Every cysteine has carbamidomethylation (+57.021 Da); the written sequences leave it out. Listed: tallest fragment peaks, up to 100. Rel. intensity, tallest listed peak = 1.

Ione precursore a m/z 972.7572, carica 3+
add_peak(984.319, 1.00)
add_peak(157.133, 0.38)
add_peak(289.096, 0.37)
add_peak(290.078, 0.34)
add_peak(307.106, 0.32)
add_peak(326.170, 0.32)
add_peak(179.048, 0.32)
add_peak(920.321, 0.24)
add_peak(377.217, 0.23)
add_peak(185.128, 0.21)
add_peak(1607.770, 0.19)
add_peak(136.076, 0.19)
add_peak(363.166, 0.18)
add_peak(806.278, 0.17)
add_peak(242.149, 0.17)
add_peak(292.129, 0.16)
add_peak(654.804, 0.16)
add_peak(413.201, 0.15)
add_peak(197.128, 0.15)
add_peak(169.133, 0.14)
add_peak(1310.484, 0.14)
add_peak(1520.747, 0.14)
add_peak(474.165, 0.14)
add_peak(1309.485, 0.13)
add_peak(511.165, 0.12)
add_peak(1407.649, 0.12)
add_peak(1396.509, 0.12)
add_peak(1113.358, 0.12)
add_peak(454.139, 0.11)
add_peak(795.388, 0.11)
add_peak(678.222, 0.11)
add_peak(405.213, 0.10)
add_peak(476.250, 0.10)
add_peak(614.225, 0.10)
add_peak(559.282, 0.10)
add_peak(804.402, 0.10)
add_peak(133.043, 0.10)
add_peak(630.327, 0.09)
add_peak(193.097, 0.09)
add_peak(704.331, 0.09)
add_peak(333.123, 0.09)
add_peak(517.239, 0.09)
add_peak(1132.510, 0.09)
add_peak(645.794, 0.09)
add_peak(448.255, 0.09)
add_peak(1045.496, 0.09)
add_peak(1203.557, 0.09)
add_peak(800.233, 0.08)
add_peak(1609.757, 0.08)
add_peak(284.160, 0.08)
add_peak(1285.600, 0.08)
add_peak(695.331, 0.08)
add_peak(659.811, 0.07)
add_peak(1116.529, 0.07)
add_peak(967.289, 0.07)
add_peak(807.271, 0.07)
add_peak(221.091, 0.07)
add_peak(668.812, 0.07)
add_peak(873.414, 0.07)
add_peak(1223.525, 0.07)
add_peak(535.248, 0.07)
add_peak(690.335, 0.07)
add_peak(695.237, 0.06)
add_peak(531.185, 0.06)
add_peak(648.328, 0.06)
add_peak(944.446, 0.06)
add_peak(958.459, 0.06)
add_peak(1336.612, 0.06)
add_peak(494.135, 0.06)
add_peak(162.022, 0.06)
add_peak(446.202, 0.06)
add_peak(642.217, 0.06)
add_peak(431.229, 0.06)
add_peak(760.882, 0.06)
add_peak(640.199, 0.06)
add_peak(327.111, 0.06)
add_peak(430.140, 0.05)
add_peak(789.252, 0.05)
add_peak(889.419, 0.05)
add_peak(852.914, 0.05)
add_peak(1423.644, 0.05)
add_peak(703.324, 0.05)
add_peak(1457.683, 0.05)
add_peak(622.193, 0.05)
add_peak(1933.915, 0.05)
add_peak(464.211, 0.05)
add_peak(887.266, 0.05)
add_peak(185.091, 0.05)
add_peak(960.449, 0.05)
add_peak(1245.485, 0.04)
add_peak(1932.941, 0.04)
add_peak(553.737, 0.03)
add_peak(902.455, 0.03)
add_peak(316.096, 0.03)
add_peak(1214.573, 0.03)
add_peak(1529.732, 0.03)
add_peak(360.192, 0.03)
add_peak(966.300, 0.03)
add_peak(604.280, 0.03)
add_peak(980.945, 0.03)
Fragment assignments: y1 +C 179.048, y2 +Q 307.106, y3 +M[+15.9949] 454.139, y4 +G 511.165, y5 +E 640.199, y6 +C 800.233, y7 +S 887.266, y8 +P 984.319, y9 +E 1113.358, y11 +PV 1309.485, y12 +S 1396.509, b2 +AI 185.128, b3 +G 242.149, b4 +Y 405.213, b5 +A 476.250, b7 +TA 648.328, b12++ 604.280, b13++ +T 654.804, b14 +V 1407.649, b14++ 704.331, b15 +L 1520.747, b15++ 760.882, b16 +S 1607.770, b16++ 804.402, b17++ +P 852.914, b18++ +V 902.455, b19 +E 1932.941, b23++ 1203.557, y2-H2O 289.096, y2-NH3 290.078, y4-NH3 494.135, y5-H2O 622.193, y8-CH4SO 920.321, y8-H2O 966.300, y8-NH3 967.289, y11-CH4SO 1245.485, b6-H2O 559.282, b7-H2O 630.327, b13-H2O++ 645.794, b14-H2O++ 695.331, b16-H2O++ 795.388, b19-NH3++ 958.459, a2 157.133, a4 377.217, a5 448.255, int(PV-CO) 169.133, int(SP) 185.091, int(GY-CO) 193.097, int(PV) 197.128, int(GY) 221.091, int(SPV) 284.160, int(GYA) 292.129, int(PVE) 326.170, int(GM[+15.9949]Q) 333.123, int(SPVE) 413.201, int(EPSC) 474.165, int(PSCEG) 531.185, int(PSCEGM[+15.9949]) 678.222, C(cam) immonium 133.043, Y immonium 136.076, y11 13C 1310.484
Possible identities:
#1 AIGYATAADCGRTVLSPVEPSCEGM[+15.9949]QC (near certain, 99%)
Elemental formula: C118H190N34O44S4; Taxon: Homo sapiens; Measured neutral mass: 2915.250 Da; Order not fixed by the main ion series: A1-I2, T6-A7, A8-R12

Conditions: Species of origin: Homo sapiens. Fragmented by HCD.